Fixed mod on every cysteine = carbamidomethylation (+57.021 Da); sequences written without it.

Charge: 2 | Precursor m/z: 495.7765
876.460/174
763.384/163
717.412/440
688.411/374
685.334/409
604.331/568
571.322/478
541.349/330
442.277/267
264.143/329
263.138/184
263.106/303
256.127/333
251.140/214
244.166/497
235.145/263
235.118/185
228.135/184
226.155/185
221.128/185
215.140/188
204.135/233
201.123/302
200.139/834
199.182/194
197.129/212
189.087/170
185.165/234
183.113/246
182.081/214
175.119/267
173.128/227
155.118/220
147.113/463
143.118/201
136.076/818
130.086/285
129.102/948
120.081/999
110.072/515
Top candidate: SSVLSALEGK
Confidence in the match: 85%
Lower-ranked matches: another sequence or form (confidence 15%)
Modified residues: none
Chemical formula: C42H75N11O16
Explained intensity: 24%
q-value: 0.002
Cleavage: one end was not made by the enzyme
Residues whose order the peaks leave open: S1-V3, S5-E8
Peak assignments: y1-18 129.102 | y1-17 130.086 | y1 147.113 | y2 204.135 | b3-18 256.127 | y6 604.331 | y7 717.412

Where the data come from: Peptides were produced with trypsin as the protease. Fragmentation: HCD.